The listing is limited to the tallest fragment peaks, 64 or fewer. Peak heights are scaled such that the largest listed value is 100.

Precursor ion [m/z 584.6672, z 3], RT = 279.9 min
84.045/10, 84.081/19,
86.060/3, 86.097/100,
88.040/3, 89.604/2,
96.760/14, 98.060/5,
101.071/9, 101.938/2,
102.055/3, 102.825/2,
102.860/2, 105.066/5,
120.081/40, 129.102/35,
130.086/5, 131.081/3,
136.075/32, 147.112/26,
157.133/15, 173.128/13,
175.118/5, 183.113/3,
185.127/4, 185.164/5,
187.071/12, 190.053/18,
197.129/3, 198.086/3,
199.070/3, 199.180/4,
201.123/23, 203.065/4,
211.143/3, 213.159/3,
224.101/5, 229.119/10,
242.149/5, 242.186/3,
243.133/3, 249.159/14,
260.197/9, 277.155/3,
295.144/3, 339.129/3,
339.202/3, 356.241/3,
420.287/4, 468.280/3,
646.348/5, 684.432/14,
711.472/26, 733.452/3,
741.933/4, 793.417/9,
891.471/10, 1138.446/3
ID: [Gln->pyro-Glu]-QSADSSLQLKPLGAILK
ID confidence: 90%
Theoretical neutral mass: 1750.9829 Da
Error: -1.8 ppm
Explained intensity: 47%
Bonds covered: 6 of 16
From protein: AP complex subunit beta (TRIADDRAFT_57237, B3RYW3)
Precursor neutral mass: 1750.980 Da
Residues whose order the peaks leave open: Q1-S2, A3-D4, S5-L9, P11-I15
Peak assignments: 84.045: a1 | 84.081: imm K-NH3 | 86.097: imm L/I | 88.040: imm D | 101.071: imm Q | 129.102: y1-H2O | 130.086: y1-NH3 | 147.112: y1 | 199.070: b2 | 242.149: internal-LGA | 242.186: y2-H2O | 260.197: y2 | 339.202: internal-PLGA | 356.241: y7 2+ | 420.287: y8 2+ | 684.432: y13 2+ | 711.472: y7

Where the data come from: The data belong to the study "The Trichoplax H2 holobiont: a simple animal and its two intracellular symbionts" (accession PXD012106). Sampled organism(s): Trichoplax sp. H2. The sample: material: whole animals. Peptides were generated by digestion with trypsin. Peptides were fragmented with HCD and the spectra were recorded on Q Exactive.